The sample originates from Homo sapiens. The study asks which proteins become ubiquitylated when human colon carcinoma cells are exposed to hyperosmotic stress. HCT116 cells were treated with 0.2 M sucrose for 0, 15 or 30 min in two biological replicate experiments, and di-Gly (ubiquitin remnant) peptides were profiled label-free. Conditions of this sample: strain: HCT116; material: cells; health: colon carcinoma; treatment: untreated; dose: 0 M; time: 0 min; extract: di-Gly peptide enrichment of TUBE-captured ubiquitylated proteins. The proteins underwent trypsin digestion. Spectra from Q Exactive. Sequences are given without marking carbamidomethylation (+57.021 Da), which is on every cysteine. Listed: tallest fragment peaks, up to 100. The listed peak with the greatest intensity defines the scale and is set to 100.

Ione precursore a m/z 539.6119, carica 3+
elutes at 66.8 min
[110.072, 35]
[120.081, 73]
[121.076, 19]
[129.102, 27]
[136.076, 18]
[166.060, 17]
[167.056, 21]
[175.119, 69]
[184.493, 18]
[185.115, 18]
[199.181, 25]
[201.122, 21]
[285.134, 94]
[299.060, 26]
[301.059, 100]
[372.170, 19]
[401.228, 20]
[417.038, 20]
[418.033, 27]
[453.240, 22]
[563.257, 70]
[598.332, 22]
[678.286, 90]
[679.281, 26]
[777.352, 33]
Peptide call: FHSILK[GG]VDCVER
Conf.: 0.99
Next best: -
Molecular formula: C70H113N21O21S
Error: -0.1 ppm
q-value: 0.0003
Organism: Homo sapiens
Observed mass: 1615.814 Da
Order not fixed by the main ion series: F1-H2, C9-E11
Interpreted peaks: y1 (175.119), y4 (563.257), y5 (678.286), y6 (777.352), b2 (285.134), b3 (372.170), b5 (598.332), int SI (201.122), imm H (110.072), imm F (120.081)